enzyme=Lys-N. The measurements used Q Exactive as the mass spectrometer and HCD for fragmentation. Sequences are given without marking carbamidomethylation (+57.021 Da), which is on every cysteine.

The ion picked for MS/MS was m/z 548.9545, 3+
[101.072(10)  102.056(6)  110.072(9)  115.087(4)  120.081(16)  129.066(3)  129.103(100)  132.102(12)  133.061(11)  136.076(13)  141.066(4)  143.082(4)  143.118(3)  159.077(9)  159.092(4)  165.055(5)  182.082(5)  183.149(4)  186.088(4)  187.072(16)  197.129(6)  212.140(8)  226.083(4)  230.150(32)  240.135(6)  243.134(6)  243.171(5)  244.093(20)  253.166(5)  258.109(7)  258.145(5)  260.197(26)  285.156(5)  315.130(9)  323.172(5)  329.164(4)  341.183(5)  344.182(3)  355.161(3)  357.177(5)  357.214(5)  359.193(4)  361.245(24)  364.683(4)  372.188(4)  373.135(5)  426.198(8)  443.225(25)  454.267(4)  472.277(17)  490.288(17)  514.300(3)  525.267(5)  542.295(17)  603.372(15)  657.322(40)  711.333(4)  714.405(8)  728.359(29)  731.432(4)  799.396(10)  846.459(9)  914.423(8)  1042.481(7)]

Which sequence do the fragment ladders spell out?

Precursor neutral mass is 1643.842 Da (m/z 548.9545, charge state 3+).

Take water plus a proton (19.018) as the start and read the y series from the C-terminus:
y1 132.102: +113.084 = L/I
y2 260.197: +128.095 = K
y3 361.245: +101.048 = T
y4 490.288: +129.043 = E
y5 603.372: +113.084 = L/I
y6 731.432: +128.060 = Q
y7 846.459: +115.027 = D
Final y -> MH+: 798.39 = a gap that this step does not resolve

b series, N-terminal end first, starting from the mass of a proton (1.007):
b2 258.145: +257.138 = a gap, perhaps E + K, or R + T
b3 372.188: +114.043 = N
b4 443.225: +71.037 = A
b5 542.295: +99.070 = V
b6 657.322: +115.027 = D
b7 728.359: +71.037 = A
b8 799.396: +71.037 = A
b9 914.423: +115.027 = D
b10 1042.481: +128.058 = Q

Partial sequence: <gap 257.138>NAVDAADQLETKL. L = Leu or Ile.

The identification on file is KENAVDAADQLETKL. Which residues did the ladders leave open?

KE accounts for the 257.138 gap (calc. 257.138).
Calculated mass 1643.837 Da; observed 1643.842 Da.

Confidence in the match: 0.99
Peak labels: 101.072 [imm. Q]; 102.056 [imm. E]; 115.087 [int(AA-CO)]; 132.102 [y1]; 143.082 [int(AA)]; 159.077 [int(DA-CO)]; 186.088 [int(NA)]; 187.072 [int(DA)]; 226.083 [int(EN-H2O)]; 230.150 [a2]; 240.135 [b2-H2O]; 243.134 [int(LE)]; 243.171 [y2-NH3]; 244.093 [int(EN)]; 258.109 [int(DAA)]; 258.145 [b2]; 260.197 [y2]; 285.156 [int(NAV)]; 315.130 [int(ENA)]; 329.164 [b6^2+]; 341.183 [int(ETK-H2O)]; 344.182 [int(LET)]; 355.161 [b3-NH3]; 357.177 [int(DQL)]; 357.214 [y6-H2O^2+]; 359.193 [int(ETK)]; 361.245 [y3]; 364.683 [b7^2+]; 372.188 [b3]; 373.135 [int(DAAD)]; 426.198 [b4-NH3]; 443.225 [b4]; 472.277 [y4-H2O]; 490.288 [y4]; 514.300 [a5]; 525.267 [b5-NH3]; 542.295 [b5]; 603.372 [y5]; 657.322 [b6]; 711.333 [b7-NH3]; 714.405 [y6-NH3]; 728.359 [b7]; 731.432 [y6]; 799.396 [b8]; 846.459 [y7]; 914.423 [b9]; 1042.481 [b10]